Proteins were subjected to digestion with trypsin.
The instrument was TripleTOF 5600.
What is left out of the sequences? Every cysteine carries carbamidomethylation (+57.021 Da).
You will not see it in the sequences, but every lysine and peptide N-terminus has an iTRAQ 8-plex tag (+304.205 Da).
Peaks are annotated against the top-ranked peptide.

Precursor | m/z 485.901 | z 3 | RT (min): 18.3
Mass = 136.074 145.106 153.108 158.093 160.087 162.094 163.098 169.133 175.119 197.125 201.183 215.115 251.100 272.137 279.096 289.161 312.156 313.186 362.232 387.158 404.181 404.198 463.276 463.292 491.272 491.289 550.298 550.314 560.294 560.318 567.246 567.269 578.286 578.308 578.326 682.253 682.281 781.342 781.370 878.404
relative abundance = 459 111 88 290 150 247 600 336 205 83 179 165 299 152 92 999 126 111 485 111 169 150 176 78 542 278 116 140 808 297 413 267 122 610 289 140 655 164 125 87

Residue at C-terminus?
R, arginine.

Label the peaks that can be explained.
175.12 y1 +R, 289.16 y3 +GG, 404.18 y4 +D, 567.25 y5 +Y, 682.28 y6 +D, 781.34 y7 +V, 878.40 y8 +P, 362.23 b1 +G, 491.27 b2 +E, 578.31 b3 +S, 158.09 y1-NH3, 215.12 y2-NH3, 272.14 y3-NH3, 387.16 y4-NH3, 560.29 b3-H2O, 463.28 a2, 550.31 a3, 251.10 internal-DY-CO, 279.10 internal-DY, 312.16 internal-PVD, 136.07 imm(Y)

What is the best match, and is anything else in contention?
* GESPVDYDGGR - very strong, 99%

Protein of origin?
Protein disulfide-isomerase A6 (PDIA6, A0ABI7X3W3), residues 246 to 256.

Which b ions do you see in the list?
b1, b2 and b3.